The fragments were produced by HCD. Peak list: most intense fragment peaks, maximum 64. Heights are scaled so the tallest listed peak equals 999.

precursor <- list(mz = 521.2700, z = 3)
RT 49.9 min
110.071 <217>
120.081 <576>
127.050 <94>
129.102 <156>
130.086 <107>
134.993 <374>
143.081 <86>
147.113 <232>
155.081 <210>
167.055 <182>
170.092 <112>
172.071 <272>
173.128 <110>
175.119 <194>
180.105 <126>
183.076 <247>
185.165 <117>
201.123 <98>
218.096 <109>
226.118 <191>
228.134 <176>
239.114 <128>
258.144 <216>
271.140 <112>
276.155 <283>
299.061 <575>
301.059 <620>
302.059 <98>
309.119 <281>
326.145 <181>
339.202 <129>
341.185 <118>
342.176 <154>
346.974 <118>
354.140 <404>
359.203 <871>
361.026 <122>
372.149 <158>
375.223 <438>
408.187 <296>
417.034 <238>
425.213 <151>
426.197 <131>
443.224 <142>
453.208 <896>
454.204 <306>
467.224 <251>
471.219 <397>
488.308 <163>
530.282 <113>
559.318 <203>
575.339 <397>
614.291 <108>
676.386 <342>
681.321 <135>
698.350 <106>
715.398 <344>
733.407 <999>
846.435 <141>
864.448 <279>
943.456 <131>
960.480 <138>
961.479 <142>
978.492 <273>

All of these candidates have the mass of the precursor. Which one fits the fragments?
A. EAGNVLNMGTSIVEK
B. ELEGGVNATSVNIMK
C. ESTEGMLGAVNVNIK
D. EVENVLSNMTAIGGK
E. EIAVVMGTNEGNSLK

The peptide is EAGNVLNMGTSIVEK (A). Matched b and y ion counts: 12 for A, 1 for B, 1 for C, 1 for D and 1 for E.

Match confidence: 0.99
Fragment assignments:
y1-H2O	129.102
y1-NH3	130.086
y1	147.113
int. GN	172.071
int. SI-CO	173.128
b2-H2O	183.076
int. SI	201.123
int. LN	228.134
y2-H2O	258.144
int. GNV	271.140
y2	276.155
int. AGNV	342.176
b4-H2O	354.140
b4	372.149
y3	375.223
a5	443.224
b5-H2O	453.208
b5	471.219
y4	488.308
y5	575.339
y6	676.386
b7-NH3	681.321
b7	698.350
y7-H2O	715.398
y7	733.407
y8-H2O	846.435
y8	864.448
y9-H2O	960.480
y9-H2O isotope	961.479
y9	978.492